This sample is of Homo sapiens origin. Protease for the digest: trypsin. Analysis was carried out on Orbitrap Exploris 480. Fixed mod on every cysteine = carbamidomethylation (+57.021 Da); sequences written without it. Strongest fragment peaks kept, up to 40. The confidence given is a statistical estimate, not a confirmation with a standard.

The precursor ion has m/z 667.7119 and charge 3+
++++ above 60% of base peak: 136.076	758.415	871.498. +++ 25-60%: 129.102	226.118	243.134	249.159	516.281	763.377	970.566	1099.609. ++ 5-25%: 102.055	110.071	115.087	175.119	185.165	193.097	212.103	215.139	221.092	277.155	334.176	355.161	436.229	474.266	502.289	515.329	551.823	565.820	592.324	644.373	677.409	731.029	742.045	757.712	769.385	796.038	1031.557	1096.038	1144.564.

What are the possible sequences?
IKHQGLPQEVLNENLLR
Posterior probability: 99%

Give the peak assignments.
  175.119 y1 +R
  515.329 y4 +NLL
  644.373 y5 +E
  758.415 y6 +N
  871.498 y7 +L
  970.566 y8 +V
  1099.609 y9 +E
  677.409 b6
  1031.557 b9 +PQE
  516.281 b9++
  565.820 b10++ +V
  226.118 int PQ
  355.161 int PQE
  436.229 int HQGL
  102.055 E immonium
  110.071 H immonium

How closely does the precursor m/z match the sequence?
Calculation gives m/z 667.7128, hence an error of -1.4 ppm.

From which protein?
Alpha-S1-casein (CSN1S1, P02662, Bos taurus), residues 21 to 37.